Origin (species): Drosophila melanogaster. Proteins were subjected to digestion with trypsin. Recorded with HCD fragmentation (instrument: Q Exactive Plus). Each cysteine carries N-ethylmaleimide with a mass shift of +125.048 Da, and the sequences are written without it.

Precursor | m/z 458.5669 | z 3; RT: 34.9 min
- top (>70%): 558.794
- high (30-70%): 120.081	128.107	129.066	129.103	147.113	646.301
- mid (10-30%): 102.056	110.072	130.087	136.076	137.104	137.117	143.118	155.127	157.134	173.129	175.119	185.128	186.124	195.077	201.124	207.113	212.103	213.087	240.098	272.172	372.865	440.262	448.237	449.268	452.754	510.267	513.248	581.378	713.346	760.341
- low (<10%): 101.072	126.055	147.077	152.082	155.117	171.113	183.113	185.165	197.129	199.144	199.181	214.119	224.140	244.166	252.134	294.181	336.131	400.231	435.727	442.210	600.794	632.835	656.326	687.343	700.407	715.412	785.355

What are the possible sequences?
EQPDLNYRNPK, probability 99%

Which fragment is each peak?
101.07  imm Q
102.06  a1
129.10  y1-H2O
130.09  y1-NH3
136.08  imm Y
147.11  y1
240.10  b2-H2O
244.17  y2
372.87  y9(3+)
452.75  y7(2+)
510.27  y8(2+)
558.79  y9(2+)
687.34  p(2+)